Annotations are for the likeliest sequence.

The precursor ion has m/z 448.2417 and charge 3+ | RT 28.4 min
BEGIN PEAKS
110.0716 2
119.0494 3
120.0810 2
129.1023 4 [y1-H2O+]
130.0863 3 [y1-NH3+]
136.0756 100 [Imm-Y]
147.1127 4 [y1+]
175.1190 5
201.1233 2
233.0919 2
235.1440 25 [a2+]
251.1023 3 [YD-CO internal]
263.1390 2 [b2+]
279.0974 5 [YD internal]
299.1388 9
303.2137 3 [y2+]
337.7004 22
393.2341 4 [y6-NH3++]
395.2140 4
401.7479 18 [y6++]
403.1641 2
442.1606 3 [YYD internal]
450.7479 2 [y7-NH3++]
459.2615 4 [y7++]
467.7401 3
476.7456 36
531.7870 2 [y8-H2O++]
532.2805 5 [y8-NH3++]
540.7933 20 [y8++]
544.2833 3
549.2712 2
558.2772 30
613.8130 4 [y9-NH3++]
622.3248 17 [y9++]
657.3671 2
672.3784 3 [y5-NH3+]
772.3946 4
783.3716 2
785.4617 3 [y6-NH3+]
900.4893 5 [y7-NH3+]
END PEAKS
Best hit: VYYDLTRERK
Confidence: firm, 99%
Mods: none
Formula: C60H95N17O18
Precursor error: -0.6 ppm
Matched intensity: 64%
Protein match: 2-oxoglutarate dehydrogenase complex component E1 (Ogdh, Q60597)
Residues: 908-917
Taxon: Mus musculus

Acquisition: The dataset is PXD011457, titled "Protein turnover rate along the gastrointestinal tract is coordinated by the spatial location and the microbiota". The sample was obtained from Mus musculus. The sample: fraction: SAX fraction pH 11. The digestion used trypsin. The method of fragmentation was HCD.